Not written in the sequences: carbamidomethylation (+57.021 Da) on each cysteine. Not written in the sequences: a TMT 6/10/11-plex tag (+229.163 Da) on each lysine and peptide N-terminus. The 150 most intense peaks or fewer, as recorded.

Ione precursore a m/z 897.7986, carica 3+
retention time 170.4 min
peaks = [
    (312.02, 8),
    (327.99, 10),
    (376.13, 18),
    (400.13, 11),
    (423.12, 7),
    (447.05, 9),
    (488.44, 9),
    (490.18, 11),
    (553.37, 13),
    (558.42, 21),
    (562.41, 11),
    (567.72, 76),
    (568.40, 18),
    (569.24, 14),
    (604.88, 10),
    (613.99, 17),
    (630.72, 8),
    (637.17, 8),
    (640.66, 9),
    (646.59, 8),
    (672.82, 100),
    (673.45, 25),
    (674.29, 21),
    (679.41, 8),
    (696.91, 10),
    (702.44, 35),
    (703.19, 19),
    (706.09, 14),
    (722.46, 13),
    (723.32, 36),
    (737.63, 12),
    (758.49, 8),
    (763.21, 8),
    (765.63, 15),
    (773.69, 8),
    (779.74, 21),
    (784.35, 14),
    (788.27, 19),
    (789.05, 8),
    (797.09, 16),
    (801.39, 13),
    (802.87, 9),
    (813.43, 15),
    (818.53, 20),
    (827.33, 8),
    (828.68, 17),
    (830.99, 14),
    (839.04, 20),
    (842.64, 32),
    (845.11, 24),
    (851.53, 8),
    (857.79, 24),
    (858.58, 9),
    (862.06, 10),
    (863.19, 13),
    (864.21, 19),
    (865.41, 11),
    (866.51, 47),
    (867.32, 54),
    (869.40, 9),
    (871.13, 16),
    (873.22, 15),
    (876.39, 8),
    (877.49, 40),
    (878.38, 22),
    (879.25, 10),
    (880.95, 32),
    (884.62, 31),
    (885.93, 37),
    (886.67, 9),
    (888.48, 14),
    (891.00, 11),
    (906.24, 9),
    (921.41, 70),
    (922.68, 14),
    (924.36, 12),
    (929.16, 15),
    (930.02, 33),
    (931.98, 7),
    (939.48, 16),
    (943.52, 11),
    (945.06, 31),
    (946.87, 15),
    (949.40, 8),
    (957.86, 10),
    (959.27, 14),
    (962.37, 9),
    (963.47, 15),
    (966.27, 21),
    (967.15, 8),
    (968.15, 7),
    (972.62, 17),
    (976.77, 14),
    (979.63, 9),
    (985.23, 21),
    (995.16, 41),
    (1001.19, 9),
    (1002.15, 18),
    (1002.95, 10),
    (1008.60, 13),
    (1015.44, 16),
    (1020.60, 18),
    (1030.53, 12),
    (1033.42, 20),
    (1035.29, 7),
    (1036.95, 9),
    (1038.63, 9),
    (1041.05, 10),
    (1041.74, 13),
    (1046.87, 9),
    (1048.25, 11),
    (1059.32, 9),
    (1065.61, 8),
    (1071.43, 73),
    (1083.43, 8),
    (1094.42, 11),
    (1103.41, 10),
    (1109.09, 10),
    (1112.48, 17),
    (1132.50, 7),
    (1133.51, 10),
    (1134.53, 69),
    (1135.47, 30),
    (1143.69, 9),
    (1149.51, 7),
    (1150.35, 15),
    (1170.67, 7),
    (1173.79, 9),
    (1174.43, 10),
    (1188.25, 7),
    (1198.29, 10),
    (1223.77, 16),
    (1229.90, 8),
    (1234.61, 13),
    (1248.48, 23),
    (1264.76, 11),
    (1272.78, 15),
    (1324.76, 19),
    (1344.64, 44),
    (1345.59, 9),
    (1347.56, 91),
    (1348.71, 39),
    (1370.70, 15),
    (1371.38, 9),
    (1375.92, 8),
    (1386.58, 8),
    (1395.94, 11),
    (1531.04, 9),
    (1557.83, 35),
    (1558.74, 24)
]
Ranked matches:
- QSSFEIPDDVPLPAGWEM(ox)AK (prob. 90%)
Mods: oxidation on M18; Error: +2.7 ppm; Matched intensity: 25%; Observed mass: 2690.374 Da
Peak labels: 376.13 -> y1, 672.82 -> y10^2, 679.41 -> b4, 722.46 -> y11^2, 723.32 -> y4, 885.93 -> y14^2, 921.41 -> b6, 949.40 -> y6-17, 985.23 -> b16^2, 1133.51 -> b8, 1134.53 -> y8, 1135.47 -> y8 isotope, 1149.51 -> b19-18^2, 1248.48 -> b9, 1344.64 -> y10, 1345.59 -> y10 isotope, 1347.56 -> b10, 1348.71 -> b10 isotope, 1557.83 -> b12

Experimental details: The sample under study is from Homo sapiens. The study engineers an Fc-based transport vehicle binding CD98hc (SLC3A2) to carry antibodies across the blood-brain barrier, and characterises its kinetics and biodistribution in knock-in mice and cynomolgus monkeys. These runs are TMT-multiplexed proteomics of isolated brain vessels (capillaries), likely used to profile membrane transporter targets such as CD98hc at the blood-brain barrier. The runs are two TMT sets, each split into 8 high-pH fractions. The digesting enzyme was trypsin. Fragmentation was carried out by CID, with Orbitrap Fusion as the instrument. Fragment masses are of low resolution, good to about 0.5 m/z.